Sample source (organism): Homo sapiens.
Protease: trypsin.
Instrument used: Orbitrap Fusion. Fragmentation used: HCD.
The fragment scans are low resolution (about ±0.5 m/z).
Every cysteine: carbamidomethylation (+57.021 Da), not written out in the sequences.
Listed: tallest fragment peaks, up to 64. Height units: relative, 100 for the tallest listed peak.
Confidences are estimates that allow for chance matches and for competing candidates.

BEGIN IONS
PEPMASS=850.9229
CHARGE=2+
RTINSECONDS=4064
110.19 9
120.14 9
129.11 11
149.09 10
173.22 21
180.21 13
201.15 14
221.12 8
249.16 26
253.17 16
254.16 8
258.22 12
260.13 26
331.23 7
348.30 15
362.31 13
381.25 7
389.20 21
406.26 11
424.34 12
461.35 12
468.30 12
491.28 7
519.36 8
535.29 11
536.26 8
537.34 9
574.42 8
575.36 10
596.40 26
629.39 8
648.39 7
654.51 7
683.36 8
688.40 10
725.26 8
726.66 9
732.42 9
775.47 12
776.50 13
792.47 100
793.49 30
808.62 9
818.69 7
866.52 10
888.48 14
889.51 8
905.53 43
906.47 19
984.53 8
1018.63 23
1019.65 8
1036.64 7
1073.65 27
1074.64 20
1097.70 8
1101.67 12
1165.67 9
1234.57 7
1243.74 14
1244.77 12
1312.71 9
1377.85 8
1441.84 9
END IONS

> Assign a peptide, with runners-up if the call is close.
1. MQEFM[Oxidation]ILPVGASSFK	0.99

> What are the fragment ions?
ion	m/z
imm(F)	120.14
y1-H2O	129.11
b2	260.13
y7^2	348.30
y3	381.25
b3	389.20
y4	468.30
b4-NH3	519.36
b4	536.26
y6	596.40
b5	683.36
y8-NH3	775.47
y8	792.47
y8 M+1	793.49
y9-NH3	888.48
y9-NH3 M+1	889.51
y9	905.53
y9 M+1	906.47
y10	1018.63
y10 M+1	1019.65
y11	1165.67
y12	1312.71
y13	1441.84

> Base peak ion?
m/z 792.47 is assigned as y8, that is, the last 8 residues (PVGASSFK), charge 1+.

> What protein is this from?
Beta-enolase (ENO3, P13929), residues 165 to 179.